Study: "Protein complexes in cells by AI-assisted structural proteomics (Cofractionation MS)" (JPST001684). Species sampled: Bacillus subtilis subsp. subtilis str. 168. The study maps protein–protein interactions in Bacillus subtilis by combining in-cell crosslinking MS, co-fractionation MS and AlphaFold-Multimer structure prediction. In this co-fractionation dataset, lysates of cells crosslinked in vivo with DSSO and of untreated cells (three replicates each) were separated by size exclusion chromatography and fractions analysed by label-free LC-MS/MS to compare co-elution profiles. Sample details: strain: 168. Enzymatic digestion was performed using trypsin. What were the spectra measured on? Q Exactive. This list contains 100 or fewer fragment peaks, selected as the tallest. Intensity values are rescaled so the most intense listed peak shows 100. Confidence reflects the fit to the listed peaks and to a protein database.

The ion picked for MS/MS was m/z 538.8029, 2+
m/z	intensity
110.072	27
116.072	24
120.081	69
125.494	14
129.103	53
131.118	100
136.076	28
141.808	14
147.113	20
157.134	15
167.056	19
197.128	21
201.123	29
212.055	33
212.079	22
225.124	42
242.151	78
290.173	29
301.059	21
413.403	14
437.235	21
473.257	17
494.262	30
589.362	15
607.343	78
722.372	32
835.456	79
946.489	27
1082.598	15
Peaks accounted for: y7 at 835.456, y5 at 607.343, b2 at 242.151, F immonium at 120.081, y1-H2O at 129.103, b2-NH3 at 225.124, y6 at 722.372, y4 at 494.262, y2 at 290.173, y8-NH3 at 946.489, y3 at 437.235, y1 at 147.113, y8-H2O++ at 473.257
Top hit: LQLDLGFE(+14.02)K
Probability correct: 0.90
Modifications: methylation on E8; Calculated monoisotopic mass: 1075.5914 Da; Precursor mass error: -0.1 ppm; Backbone bonds with an ion: 7 of 8; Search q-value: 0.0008; Protein: Methionine--tRNA ligase (metG, P37465); Location: 590-598; Organism: Bacillus subtilis; Observed mass: 1075.591 Da; Order taken from the database: L1-Q2